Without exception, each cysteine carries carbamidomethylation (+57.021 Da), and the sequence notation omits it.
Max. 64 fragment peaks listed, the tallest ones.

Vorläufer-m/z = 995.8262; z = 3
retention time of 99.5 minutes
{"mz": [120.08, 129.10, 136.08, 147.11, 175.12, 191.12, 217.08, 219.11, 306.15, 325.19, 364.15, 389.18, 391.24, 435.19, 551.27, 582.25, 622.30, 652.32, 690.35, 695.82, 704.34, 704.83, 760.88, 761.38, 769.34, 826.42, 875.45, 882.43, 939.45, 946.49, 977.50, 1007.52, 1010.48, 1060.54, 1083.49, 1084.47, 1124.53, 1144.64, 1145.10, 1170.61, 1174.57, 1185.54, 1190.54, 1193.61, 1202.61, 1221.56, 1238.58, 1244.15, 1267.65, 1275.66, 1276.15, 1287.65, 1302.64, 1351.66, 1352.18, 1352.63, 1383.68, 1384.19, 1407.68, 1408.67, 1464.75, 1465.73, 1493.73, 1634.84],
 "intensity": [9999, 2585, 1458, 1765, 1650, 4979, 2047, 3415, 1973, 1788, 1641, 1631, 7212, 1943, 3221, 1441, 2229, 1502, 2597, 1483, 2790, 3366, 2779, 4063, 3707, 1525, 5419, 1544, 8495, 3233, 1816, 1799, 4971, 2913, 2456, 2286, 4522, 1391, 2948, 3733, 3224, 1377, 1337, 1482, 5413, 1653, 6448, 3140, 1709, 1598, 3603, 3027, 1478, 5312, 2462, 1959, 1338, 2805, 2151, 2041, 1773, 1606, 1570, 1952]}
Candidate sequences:
#1 FASEFN[+0.9840]SSGRPLNILINNAGIM[+15.9949]ACPFK: 0.95
Modified residues: deamidation on N6 and oxidation on M22; Molecular formula: C132H205N35O40S2; Monoisotopic mass: 2984.4524 Da; Explained intensity: 76%; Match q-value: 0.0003; Observed mass: 2984.457 Da
Fragment annotation:
* 120.08 = immonium F
* 129.10 = y1-18
* 147.11 = y1
* 191.12 = a2
* 217.08 = internal SE
* 219.11 = b2
* 306.15 = b3
* 325.19 = internal PLN
* 364.15 = internal SEF
* 391.24 = y3
* 435.19 = b4
* 551.27 = y4
* 582.25 = b5
* 622.30 = y5
* 695.82 = b13-18^2
* 704.83 = b13^2
* 761.38 = b14^2
* 769.34 = y6
* 875.45 = y8-64
* 882.43 = y7
* 939.45 = y8
* 946.49 = y9-64
* 1010.48 = y9
* 1084.47 = b10
* 1124.53 = y10
* 1145.10 = y21^2
* 1170.61 = y22-64^2
* 1174.57 = y11-64
* 1193.61 = y22-18^2
* 1202.61 = y22^2
* 1221.56 = y11-17
* 1238.58 = y11
* 1244.15 = y23-64^2
* 1267.65 = y23-17^2
* 1276.15 = y23^2
* 1351.66 = y12
* 1352.18 = y25-64^2
* 1384.19 = y25^2
* 1408.67 = b13
* 1464.75 = y13
* 1634.84 = b15

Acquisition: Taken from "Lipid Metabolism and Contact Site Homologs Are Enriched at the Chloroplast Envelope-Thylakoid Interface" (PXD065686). Sampled organism(s): Lathyrus oleraceus. Pea chloroplasts were lysed, and membranes were separated on discontinuous then continuous sucrose gradients. Fractions were TCA-precipitated, gel-loaded and digested in-gel with trypsin. Peptides were run by nano-LC-MS/MS on a CSH C18 column with an Orbitrap Eclipse and searched with Mascot. Recorded for this sample: material: chloroplast membrane fraction; extract: sucrose gradient membrane fraction, in-gel tryptic digest. The peptides come from proteins digested with trypsin. Mass spectrometer: Orbitrap Eclipse.